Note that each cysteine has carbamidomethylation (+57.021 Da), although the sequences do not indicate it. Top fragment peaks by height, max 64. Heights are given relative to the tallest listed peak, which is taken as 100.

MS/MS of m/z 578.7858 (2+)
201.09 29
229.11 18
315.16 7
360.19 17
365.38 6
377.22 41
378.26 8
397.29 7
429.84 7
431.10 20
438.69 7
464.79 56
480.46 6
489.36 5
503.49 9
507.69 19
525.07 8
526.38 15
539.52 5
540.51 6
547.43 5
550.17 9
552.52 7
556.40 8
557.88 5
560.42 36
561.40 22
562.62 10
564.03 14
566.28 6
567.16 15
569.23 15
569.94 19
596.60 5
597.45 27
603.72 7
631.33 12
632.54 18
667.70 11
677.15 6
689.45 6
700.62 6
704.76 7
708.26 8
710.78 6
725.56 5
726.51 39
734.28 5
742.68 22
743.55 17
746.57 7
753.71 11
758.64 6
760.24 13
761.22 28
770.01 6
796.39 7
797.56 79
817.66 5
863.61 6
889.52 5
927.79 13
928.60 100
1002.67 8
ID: DIMAEAEELK[Label:13C(6)15N(2)] (0.99)
Formula: C42[13C]6H81N9[15N]2O19S
Precursor mass error: -0.2 ppm
Intensity explained: 52%
Cleavages seen: 8 of 9
Taxon: Staphylococcus aureus
Neutral mass: 1155.557 Da
Order taken from the database: D1-I2
Matched peaks:
y8: 928.60
y7: 797.56
y8++: 464.79
y6: 726.51
b5: 560.42
a2: 201.09
y5: 597.45
b4: 431.10
prec-H2O++: 569.94
b2: 229.11
b3: 360.19
y4: 526.38
b7: 760.24
b6: 631.33
b9: 1002.67
y3: 397.29
b8: 889.52

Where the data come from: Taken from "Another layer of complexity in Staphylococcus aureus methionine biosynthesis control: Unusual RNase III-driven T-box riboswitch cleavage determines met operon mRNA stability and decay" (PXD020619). Organism of origin: Staphylococcus aureus subsp. aureus str. Newman. The digesting enzyme was trypsin. Ions fragmented via CID. Fragment m/z values are accurate only to about 0.5.